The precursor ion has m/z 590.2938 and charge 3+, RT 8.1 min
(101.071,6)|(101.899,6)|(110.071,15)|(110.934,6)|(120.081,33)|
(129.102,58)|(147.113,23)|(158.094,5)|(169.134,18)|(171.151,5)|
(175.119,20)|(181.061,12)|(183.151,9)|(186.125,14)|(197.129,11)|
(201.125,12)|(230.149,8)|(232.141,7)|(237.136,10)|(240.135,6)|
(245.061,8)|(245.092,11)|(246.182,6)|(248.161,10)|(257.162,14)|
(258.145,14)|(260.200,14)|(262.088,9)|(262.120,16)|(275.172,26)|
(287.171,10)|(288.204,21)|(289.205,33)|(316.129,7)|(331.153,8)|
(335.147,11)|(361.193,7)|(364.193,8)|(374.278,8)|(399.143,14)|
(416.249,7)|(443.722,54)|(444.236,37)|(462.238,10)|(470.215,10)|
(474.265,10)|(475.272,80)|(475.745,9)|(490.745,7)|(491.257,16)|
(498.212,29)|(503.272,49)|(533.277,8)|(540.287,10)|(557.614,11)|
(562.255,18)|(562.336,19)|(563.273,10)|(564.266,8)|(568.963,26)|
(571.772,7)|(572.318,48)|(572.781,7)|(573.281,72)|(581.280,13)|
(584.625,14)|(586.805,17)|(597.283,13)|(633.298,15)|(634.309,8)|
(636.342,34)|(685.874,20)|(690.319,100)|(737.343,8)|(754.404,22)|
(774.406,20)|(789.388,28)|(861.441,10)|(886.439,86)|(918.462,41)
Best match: NM(+15.99)HVVTGKPVGAGGSEGR
Confidence: 0.90
Molecular formula: C72H121N25O25S; Monoisotopic mass: 1767.8686 Da; Precursor mass error: -5.1 ppm; Intensity explained: 43%; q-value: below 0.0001; From protein: Glutamate dehydrogenase (Celly_1161, F0RFP1); Position in protein: 179-196; Taxon: Cellulophaga lytica; Measured neutral mass: 1767.860 Da
What each peak is:
| m/z | ion |
|---|---|
| 690.319 | y8 |
| 886.439 | y10 |
| 443.722 | y10^2 |
| 503.272 | y16^3 |
| 636.342 | y14^2 |
| 498.212 | b4 |
| 789.388 | y9 |
| 568.963 | p-64^3 |
| 754.404 | y16^2 |
| 175.119 | y1 |
| 685.874 | y15^2 |
| 562.255 | y6 |
| 586.805 | y13^2 |
| 110.071 | immonium H |
| 633.298 | y7 |
| 399.143 | b3 |
| 258.145 | internal VTG |
| 584.625 | p-17^3 |
| 597.283 | b5 |
| 335.147 | b3-64 |
| 287.171 | internal TGK |
| 540.287 | b10^2 |
| 470.215 | a4 |
| 262.088 | b2 |
| 737.343 | b7-18 |
| 245.061 | b2-17 |
| 232.141 | y2 |
| 240.135 | internal VTG-18 |
| 158.094 | y1-17 |

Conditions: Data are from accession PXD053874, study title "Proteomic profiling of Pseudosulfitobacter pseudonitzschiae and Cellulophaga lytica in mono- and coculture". The study's record names Cellulophaga lytica and Pseudosulfitobacter pseudonitzschiae. The sample: material: cells from agar colonies; medium: RMAR agar (1.2% agar). Proteolytic enzyme: trypsin. Recorded with HCD fragmentation (instrument: Orbitrap Exploris 480).